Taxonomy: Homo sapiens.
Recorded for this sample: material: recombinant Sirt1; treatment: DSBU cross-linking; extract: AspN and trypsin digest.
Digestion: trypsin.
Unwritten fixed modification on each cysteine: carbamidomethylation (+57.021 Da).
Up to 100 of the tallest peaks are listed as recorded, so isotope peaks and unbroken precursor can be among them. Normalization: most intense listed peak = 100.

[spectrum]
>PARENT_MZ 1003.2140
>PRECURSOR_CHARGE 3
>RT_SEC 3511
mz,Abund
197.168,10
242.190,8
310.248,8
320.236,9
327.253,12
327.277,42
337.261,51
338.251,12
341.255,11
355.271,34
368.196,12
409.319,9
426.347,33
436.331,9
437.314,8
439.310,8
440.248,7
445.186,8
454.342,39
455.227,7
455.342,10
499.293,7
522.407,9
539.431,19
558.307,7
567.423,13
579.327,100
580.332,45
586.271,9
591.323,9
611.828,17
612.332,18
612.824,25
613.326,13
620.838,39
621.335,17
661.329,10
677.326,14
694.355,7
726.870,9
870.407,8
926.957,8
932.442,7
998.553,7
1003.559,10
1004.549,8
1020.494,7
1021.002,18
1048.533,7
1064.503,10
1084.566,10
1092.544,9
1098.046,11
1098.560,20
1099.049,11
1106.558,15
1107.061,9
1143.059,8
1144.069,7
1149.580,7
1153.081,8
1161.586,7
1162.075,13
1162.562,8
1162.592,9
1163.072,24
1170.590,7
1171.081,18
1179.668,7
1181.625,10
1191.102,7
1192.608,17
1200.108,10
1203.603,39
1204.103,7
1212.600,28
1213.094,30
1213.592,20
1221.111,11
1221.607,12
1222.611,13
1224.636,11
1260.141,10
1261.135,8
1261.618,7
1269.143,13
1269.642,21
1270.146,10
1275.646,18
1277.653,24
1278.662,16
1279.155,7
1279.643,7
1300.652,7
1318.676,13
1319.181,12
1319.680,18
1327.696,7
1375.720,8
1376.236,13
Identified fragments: 579.33 (y5), 694.36 (y6), 620.84 (y10^2), 726.87 (y12^2), 1106.56 (y20^2), 1170.59 (y22^2), 1221.11 (y23^2), 1277.65 (y24^2), 242.19 (b2), 355.27 (b3), 454.34 (b4), 567.42 (b5), 677.33 (y6-NH3), 611.83 (y10-H2O^2), 612.33 (y10-NH3^2), 926.96 (y16-NH3^2), 1098.05 (y20-NH3^2), 1161.59 (y22-H2O^2), 1162.08 (y22-NH3^2), 1212.60 (y23-NH3^2), 1269.14 (y24-NH3^2), 1318.68 (y25-NH3^2), 337.26 (b3-H2O), 338.25 (b3-NH3), 436.33 (b4-H2O), 437.31 (b4-NH3), 327.28 (a3), 426.35 (a4), 539.43 (a5), 455.34 (b4 iso1), 580.33 (y5 iso1), 621.34 (y10^2 iso1), 1107.06 (y20^2 iso1), 1213.09 (y23-NH3^2 iso1), 1213.59 (y23-NH3^2 iso2), 1221.61 (y23^2 iso1), 1269.64 (y24-NH3^2 iso1), 1270.15 (y24-NH3^2 iso2), 1319.18 (y25-NH3^2 iso1), 1319.68 (y25-NH3^2 iso2)
ID: KIIVLTGAGVSVSCGIPDFRSRDGIYAR
Reliability: highly likely, 90%
PTMs: only the fixed ones
Chemical formula: C132H219N39O39S
Monoisotopic mass: 3006.6073 Da
Precursor error: +4.3 ppm
Bond coverage: 10 of 27
Protein's organism: Homo sapiens
Residues whose order the peaks leave open: K1-I2, G7-A8, G9-I16, P17-D18, F19-R22, G24-R28